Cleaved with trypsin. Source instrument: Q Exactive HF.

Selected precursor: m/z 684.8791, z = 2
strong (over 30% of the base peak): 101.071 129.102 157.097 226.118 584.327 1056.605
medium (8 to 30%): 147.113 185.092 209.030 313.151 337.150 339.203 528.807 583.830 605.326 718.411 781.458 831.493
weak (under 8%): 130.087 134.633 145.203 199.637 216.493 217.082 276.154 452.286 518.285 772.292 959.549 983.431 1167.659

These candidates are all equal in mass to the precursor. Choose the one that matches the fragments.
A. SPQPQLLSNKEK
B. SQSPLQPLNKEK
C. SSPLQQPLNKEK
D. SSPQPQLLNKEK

A - SPQPQLLSNKEK. Matched b and y ions stand at 10 for A, 3 for B, 3 for C and 3 for D.

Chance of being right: 99%
Peak labels:
101.071 immonium Q
129.102 y1-H2O
130.087 y1-NH3
147.113 y1
157.097 a2
185.092 b2
226.118 int. PQ
276.154 y2
313.151 b3
339.203 int. PQL
452.286 int. PQLL
528.807 y9^2+
583.830 y10-H2O^2+
584.327 y10-NH3^2+
605.326 y5
718.411 y6
831.493 y7
959.549 y8
1056.605 y9